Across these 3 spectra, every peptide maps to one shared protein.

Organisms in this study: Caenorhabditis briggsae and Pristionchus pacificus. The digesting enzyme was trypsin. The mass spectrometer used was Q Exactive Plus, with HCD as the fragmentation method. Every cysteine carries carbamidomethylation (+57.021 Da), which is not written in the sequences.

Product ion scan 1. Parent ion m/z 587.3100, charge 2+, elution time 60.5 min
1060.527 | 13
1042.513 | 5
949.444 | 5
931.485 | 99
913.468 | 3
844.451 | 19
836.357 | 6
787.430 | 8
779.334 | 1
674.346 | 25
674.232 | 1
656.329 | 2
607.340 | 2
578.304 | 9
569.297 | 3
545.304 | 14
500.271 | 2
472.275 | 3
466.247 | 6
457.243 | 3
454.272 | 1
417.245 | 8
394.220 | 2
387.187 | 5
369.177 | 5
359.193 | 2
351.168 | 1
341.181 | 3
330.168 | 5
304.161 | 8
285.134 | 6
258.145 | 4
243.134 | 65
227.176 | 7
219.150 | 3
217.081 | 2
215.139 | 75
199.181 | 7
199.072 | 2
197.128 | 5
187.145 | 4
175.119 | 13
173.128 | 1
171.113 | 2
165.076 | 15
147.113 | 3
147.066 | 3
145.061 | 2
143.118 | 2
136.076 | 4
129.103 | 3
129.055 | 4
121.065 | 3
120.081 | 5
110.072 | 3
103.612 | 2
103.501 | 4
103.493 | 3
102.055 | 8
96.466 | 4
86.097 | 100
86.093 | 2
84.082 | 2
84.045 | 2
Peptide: LESGLEQLER (prob. 99%)
Labelled peaks:
  175.12 y_1
  304.16 y_2
  417.25 y_3
  545.30 y_4
  674.35 y_5
  787.43 y_6
  394.22 y_6²⁺
  844.45 y_7
  931.49 y_8
  466.25 y_8²⁺
  1060.53 y_9
  243.13 b_2
  330.17 b_3
  387.19 b_4
  500.27 b_5
  913.47 y_8-H2O
  457.24 y_8-H2O²⁺
  1042.51 y_9-H2O
  369.18 b_4-H2O
  215.14 a_2
  359.19 a_4
  472.28 a_5
  578.30 precursor-H2O²⁺
  143.12 GL-CO internal
  145.06 SG internal
  171.11 GL internal
  199.07 ES-H2O internal
  217.08 ES internal
  258.15 SGL internal
  84.05 imm(E-H2O)
  86.10 imm(L/I)
  102.06 imm(E)

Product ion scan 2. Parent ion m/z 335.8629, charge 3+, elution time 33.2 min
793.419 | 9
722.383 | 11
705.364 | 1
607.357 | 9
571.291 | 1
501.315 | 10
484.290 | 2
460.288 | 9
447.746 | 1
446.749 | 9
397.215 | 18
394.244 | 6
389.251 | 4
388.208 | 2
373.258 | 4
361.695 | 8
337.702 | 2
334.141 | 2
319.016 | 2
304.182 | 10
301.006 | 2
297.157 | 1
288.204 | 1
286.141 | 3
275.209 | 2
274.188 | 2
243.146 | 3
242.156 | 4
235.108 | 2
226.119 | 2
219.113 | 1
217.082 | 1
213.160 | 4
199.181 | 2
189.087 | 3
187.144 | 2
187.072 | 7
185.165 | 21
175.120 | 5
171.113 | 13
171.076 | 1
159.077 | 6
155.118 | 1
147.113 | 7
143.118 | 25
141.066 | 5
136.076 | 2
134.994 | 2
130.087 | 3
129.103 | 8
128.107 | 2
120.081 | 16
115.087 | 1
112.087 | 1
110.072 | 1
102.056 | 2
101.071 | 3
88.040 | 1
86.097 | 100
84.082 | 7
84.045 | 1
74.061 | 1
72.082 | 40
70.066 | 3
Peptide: IVADFANKK (prob. 99%)
Labelled peaks:
  147.11 y_1
  74.06 y_1²⁺
  275.21 y_2
  389.25 y_3
  460.29 y_4
  607.36 y_5
  304.18 y_5²⁺
  722.38 y_6
  361.70 y_6²⁺
  793.42 y_7
  397.22 y_7²⁺
  446.75 y_8²⁺
  213.16 b_2
  129.10 y_1-H2O
  130.09 y_1-NH3
  705.36 y_6-NH3
  388.21 y_7-H2O²⁺
  185.17 a_2
  143.12 VA-CO internal
  159.08 AD-CO internal
  171.11 VA internal
  187.07 AD internal
  219.11 FA internal
  243.15 NK internal
  286.14 VAD internal
  334.14 ADF internal
  72.08 imm(V)
  84.08 imm(K-NH3)
  86.10 imm(L/I)
  88.04 imm(D)
  120.08 imm(F)

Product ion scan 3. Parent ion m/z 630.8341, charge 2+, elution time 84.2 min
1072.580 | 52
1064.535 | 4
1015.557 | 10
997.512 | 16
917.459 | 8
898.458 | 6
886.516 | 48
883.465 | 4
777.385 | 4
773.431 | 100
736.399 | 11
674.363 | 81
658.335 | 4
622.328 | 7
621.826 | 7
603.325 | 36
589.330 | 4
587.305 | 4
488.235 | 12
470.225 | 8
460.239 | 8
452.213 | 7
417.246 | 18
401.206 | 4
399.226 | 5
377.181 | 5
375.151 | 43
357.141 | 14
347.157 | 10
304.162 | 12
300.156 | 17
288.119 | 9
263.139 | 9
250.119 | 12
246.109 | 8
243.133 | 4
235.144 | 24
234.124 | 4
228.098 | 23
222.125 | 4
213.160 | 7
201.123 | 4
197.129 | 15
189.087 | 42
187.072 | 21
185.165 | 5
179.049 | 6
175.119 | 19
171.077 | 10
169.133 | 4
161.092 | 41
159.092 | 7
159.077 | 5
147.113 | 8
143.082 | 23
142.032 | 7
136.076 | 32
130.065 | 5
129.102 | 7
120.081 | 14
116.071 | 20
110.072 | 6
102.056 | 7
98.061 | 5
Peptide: STGEIVAWLER (prob. 99%)
Labelled peaks:
  175.12 y_1
  304.16 y_2
  417.25 y_3
  603.33 y_4
  674.36 y_5
  773.43 y_6
  886.52 y_7
  1015.56 y_8
  1072.58 y_9
  189.09 b_2
  246.11 b_3
  375.15 b_4
  488.24 b_5
  587.31 b_6
  658.34 b_7
  171.08 b_2-H2O
  228.10 b_3-H2O
  357.14 b_4-H2O
  470.23 b_5-H2O
  161.09 a_2
  347.16 a_4
  460.24 a_5
  621.83 precursor-H2O²⁺
  159.08 TG internal
  185.17 IV-CO internal
  187.07 GE internal
  213.16 IV internal
  243.13 EI internal
  288.12 TGE internal
  300.16 GEI internal
  399.23 GEIV internal
  401.21 TGEI internal
  102.06 imm(E)
  159.09 imm(W)
  622.33 precursor-H2O²⁺ isotope

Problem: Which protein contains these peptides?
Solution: Dynamin-like GTPase OPA1, mitochondrial (WBGene00093685, A0A2A6CWW0, Pristionchus pacificus).